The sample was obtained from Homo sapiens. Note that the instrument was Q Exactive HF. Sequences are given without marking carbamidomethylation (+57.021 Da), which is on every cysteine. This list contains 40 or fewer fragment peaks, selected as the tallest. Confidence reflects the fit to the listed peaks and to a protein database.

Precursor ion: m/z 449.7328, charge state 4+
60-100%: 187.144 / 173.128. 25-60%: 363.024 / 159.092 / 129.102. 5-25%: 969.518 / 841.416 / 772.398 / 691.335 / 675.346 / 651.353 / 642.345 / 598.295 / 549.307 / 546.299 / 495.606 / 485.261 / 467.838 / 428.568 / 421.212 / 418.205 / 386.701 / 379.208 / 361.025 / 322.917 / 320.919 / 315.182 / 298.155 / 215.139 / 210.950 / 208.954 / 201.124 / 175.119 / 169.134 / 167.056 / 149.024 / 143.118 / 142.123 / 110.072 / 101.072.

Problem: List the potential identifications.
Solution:
1) TLTVWKKS(ph)PEKNER (0.99)

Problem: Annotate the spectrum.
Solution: y1 (175.119), y3 (418.205), y4 (546.299), y5 (675.346), y6 (772.398), y6++ (386.701), y9++ (598.295), y10++ (691.335), b2 (215.139), y7-H3PO4 (841.416), y7-H3PO4++ (421.212), y8-H3PO4 (969.518), y8-H3PO4++ (485.261), y9-H3PO4++ (549.307), y10-H3PO4++ (642.345), a2 (187.144), int. TV-CO (173.128), int. TV (201.124), int. WK (315.182), immonium W (159.092)

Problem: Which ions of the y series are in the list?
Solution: y1, y3, y4, y5, y6, y9 and y10.

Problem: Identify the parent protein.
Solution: Interferon-induced, double-stranded RNA-activated protein kinase (EIF2AK2, P19525), residues 535 to 548.

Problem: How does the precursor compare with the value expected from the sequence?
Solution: theoretical_mz=449.7330; error=-0.5 ppm.